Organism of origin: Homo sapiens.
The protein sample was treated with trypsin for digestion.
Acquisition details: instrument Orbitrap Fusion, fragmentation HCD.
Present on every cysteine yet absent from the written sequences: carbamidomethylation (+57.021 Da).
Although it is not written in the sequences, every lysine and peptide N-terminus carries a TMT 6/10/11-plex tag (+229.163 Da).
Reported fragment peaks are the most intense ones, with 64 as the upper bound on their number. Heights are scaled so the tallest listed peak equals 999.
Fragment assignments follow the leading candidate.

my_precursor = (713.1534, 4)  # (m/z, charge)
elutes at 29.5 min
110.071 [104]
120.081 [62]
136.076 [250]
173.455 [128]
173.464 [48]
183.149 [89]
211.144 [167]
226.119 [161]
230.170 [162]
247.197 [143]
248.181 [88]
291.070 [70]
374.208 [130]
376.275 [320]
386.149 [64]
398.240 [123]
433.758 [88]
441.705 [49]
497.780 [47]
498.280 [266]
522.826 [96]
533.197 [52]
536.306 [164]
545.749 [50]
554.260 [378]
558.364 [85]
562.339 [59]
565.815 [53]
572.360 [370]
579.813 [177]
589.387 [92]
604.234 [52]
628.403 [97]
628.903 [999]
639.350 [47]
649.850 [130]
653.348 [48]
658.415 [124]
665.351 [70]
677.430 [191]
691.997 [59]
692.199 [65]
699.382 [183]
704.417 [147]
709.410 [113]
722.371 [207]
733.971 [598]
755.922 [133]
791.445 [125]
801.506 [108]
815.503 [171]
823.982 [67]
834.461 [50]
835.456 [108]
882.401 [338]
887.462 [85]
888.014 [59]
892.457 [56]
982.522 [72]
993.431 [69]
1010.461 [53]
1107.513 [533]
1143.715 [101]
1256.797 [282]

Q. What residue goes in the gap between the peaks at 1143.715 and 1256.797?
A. The spacing of 113.082 matches leucine or isoleucine (L/I), whose residue mass is 113.084.

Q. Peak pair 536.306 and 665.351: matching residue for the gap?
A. The step is 129.045; glutamate (E) has residue mass 129.043 and matches it.

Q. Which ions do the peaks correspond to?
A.
ion	m/z
y1 +K	376.275
y2 +C	536.306
y3 +E	665.351
y4 +G	722.371
y5 +C	882.401
y5²⁺	441.705
y6 +Q	1010.461
y7 +P	1107.513
y7²⁺	554.260
b6²⁺	522.826
b7 +V	1143.715
b7²⁺	572.360
b8 +I	1256.797
b8²⁺	628.903
b9²⁺ +P	677.430
b10²⁺ +L	733.971
b11²⁺ +Y	815.503
y6-NH3	993.431
y7-NH3²⁺	545.749
internal IP-CO	183.149
internal IP	211.144
internal PQ	226.119
internal PLY	374.208
internal PQC	386.149
Y immonium	136.076
intact tag	230.170

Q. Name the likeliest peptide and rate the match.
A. LKAGDTVIPLYIPQCGECK
Probability correct: 99%
Other possibilities: none found